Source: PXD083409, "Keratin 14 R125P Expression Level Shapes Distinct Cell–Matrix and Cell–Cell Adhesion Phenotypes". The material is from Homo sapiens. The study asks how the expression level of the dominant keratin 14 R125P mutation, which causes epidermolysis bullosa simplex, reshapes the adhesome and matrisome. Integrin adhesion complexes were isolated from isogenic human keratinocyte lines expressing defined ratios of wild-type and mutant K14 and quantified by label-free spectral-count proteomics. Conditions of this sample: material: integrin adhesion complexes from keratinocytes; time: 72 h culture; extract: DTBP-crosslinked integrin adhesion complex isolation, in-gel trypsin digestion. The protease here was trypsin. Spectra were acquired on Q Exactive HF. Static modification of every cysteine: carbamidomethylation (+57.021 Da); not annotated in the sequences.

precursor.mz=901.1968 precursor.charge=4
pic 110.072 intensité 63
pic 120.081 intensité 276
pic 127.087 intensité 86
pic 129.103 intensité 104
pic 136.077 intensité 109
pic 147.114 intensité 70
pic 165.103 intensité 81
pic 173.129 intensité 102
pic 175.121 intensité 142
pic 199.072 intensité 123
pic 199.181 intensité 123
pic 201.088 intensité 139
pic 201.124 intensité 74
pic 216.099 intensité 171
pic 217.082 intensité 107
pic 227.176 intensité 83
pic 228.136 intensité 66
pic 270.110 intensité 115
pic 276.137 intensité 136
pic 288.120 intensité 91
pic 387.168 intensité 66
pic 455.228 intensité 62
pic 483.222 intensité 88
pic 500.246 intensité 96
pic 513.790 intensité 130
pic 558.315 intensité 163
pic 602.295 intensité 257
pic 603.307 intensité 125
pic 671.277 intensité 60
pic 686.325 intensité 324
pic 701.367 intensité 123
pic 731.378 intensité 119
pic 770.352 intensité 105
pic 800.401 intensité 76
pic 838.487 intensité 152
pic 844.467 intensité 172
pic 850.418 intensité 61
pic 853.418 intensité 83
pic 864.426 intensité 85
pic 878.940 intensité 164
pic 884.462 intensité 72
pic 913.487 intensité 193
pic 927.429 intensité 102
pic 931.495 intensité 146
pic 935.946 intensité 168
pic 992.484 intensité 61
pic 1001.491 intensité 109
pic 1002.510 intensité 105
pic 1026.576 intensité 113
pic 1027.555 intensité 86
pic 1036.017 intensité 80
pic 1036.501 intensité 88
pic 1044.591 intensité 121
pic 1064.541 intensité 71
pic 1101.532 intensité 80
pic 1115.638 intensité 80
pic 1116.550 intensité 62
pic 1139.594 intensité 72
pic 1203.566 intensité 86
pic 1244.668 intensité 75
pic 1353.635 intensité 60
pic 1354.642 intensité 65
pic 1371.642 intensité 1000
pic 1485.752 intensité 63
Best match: LITQM[Oxidation]QLSLAESEASLGNTNIPASDHYVGPN[Ammonia-loss]GFK (prob. 0.70); else another sequence or form (prob. 0.30)
Neutral mass: 3600.758 Da
Explained peaks: {"147.114": "y1 +K", "602.295": "y6", "701.367": "y7 +V", "864.426": "y8 +Y", "1001.491": "y9 +H", "1203.566": "y11 +SD", "1371.642": "y13 +PA", "686.325": "y13++", "850.418": "y16++ +TNI", "935.946": "y18++ +GN", "992.484": "y19++ +L", "1036.017": "y20++ +S", "853.418": "y25+++", "227.176": "b2 +LI", "731.378": "b6", "844.467": "b7 +L", "931.495": "b8 +S", "1044.591": "b9 +L", "1115.638": "b10 +A", "1244.668": "b11 +E", "129.103": "y1-H2O", "216.099": "y4-NH3++", "1353.635": "y13-H2O", "1354.642": "y13-NH3", "927.429": "y18-NH3++", "913.487": "b8-H2O", "1026.576": "b9-H2O", "1027.555": "b9-NH3", "199.181": "a2", "173.129": "LS-CO internal", "199.072": "ES-H2O internal", "201.088": "AE internal", "201.124": "LS internal", "217.082": "ES internal", "228.136": "NI internal", "270.110": "AES-H2O internal", "288.120": "AES internal", "387.168": "GNTN internal", "110.072": "Imm-H", "120.081": "Imm-F", "136.077": "Imm-Y"}